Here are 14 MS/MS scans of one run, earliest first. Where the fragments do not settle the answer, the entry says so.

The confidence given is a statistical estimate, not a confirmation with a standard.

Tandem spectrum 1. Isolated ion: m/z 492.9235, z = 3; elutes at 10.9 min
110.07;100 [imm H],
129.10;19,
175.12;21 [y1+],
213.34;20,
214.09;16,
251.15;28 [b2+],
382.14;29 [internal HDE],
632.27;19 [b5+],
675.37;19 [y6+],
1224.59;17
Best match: LHDEHVAEGVSKR
Confidence: 90%
Modified residues: none
Chemical formula: C62H101N21O21
Monoisotopic mass: 1475.7481 Da
Matched intensity: 75%

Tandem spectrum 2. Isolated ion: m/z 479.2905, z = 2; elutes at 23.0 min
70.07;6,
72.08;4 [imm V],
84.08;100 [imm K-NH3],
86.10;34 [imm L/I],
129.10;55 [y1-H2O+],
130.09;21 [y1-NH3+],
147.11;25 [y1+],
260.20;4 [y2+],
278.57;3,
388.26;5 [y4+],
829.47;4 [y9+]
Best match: KGDAVVGAIK
Confidence: 90%
Modified residues: none
Chemical formula: C42H76N12O13
Monoisotopic mass: 956.5655 Da
Matched intensity: 96%

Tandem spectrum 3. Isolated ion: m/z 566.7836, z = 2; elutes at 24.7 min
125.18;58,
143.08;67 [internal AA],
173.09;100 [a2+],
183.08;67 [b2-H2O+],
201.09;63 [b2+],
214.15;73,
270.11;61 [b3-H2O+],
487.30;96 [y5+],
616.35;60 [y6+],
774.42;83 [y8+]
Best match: EASASAEAAAVR
Confidence: 90%
Modified residues: none
Chemical formula: C45H77N15O19
Monoisotopic mass: 1131.5520 Da
Matched intensity: 82%

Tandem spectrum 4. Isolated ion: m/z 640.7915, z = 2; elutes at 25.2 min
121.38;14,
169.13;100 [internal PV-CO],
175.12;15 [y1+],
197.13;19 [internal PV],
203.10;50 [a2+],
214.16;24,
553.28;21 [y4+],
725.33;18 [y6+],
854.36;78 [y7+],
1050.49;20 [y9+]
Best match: TEPVEGDSYQR
Confidence: 99%
Modified residues: none
Chemical formula: C53H81N15O22
Monoisotopic mass: 1279.5681 Da
Matched intensity: 90%

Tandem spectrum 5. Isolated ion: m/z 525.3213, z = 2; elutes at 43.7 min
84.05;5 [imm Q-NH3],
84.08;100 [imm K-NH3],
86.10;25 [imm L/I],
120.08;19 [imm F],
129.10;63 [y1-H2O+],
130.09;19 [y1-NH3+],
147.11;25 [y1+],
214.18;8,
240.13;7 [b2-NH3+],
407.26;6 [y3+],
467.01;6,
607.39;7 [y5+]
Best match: KQSVTVFLK
Confidence: 90%
Modified residues: none
Chemical formula: C49H84N12O13
Monoisotopic mass: 1048.6281 Da
Matched intensity: 95%

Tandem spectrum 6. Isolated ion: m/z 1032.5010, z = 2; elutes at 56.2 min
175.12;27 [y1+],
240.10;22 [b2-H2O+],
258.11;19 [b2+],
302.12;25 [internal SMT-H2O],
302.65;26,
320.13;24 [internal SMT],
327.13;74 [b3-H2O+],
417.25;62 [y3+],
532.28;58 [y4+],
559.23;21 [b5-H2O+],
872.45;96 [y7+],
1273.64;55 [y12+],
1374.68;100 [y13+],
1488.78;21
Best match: EQSMTITGGSSLPKDDIER
Confidence: 90%
Modified residues: none
Chemical formula: C84H142N24O34S
Monoisotopic mass: 2062.9841 Da
Matched intensity: 93%

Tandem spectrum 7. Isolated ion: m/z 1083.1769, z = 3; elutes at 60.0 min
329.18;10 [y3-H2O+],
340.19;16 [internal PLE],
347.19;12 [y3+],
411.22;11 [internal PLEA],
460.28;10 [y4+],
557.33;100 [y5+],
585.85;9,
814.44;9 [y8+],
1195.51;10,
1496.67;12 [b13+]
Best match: VSLDENADFRHPDHAELEDKDAADPLEAK
Confidence: 60%

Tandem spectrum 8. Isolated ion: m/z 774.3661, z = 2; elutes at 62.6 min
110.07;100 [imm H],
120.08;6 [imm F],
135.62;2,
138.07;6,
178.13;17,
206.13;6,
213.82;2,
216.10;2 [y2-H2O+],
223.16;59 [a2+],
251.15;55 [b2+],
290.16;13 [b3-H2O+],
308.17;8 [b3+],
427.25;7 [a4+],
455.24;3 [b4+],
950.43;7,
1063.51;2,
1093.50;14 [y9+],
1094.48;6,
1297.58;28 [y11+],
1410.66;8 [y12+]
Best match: HLGFPFRTEDNQS
Confidence: 90%
Modified residues: none
Chemical formula: C68H98N20O22
Monoisotopic mass: 1546.7165 Da
Matched intensity: 86%

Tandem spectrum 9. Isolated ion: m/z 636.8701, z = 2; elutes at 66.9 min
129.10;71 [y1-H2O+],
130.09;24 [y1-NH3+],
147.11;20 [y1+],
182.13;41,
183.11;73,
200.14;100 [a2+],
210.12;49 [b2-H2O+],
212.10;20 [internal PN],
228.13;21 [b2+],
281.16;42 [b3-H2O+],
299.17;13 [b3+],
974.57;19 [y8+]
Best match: QVAPNLDKFLK
Confidence: 90%
Modified residues: none
Chemical formula: C59H97N15O16
Monoisotopic mass: 1271.7238 Da
Matched intensity: 77%

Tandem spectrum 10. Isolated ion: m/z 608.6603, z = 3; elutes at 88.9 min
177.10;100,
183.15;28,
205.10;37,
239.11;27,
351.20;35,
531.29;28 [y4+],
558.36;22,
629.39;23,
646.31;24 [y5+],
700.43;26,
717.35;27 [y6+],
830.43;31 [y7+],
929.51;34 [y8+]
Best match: EGPIFTHIVLADEINR
Confidence: 90%
Modified residues: none
Chemical formula: C82H130N22O25
Monoisotopic mass: 1822.9577 Da
Matched intensity: 33%

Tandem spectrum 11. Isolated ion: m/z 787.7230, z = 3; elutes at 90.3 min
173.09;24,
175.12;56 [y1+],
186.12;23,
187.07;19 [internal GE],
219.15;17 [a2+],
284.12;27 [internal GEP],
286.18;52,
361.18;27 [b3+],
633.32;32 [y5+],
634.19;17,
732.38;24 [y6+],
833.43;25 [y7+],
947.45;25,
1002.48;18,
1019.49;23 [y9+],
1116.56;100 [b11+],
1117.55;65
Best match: VFNVTGDVLNGEPGETVEVTER
Confidence: 90%
Modified residues: none
Chemical formula: C101H161N27O38
Monoisotopic mass: 2360.1496 Da
Matched intensity: 61%

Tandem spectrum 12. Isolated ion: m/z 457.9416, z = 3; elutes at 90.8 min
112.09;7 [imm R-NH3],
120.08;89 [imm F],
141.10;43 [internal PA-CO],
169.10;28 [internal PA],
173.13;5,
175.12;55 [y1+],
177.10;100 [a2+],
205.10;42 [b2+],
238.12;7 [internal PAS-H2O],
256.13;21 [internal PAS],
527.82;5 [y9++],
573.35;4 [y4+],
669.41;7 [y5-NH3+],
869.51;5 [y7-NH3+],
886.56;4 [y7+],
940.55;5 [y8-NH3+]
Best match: GFLPASLIELRR
Confidence: 90%
Modified residues: none
Chemical formula: C63H106N18O16
Monoisotopic mass: 1370.8034 Da
Matched intensity: 99%

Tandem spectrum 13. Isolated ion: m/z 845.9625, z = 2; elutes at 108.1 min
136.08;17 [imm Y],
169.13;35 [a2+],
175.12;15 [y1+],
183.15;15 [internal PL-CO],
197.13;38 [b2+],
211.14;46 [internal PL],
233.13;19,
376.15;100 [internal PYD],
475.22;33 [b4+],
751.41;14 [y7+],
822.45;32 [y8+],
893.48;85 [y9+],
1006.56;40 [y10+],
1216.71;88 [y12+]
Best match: VPYDPLIAAGSAITFR
Confidence: 90%
Modified residues: none
Chemical formula: C79H123N19O22
Monoisotopic mass: 1689.9090 Da
Matched intensity: 97%

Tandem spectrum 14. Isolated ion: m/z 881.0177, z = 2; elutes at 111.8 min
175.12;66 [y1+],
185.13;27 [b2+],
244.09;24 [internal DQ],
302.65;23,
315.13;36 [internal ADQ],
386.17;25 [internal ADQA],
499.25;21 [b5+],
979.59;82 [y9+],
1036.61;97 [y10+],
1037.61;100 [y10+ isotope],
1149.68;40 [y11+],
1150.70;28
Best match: IADQAIIGPGLPLLVDR
Confidence: 90%
Modified residues: none
Chemical formula: C80H137N21O23
Monoisotopic mass: 1760.0196 Da
Matched intensity: 91%

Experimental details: Species: Microbacterium sp. LEw-1055. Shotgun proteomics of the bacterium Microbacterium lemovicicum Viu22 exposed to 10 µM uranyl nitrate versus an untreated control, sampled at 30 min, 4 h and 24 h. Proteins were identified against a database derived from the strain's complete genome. Cleaved with trypsin. The instrument was Q Exactive HF.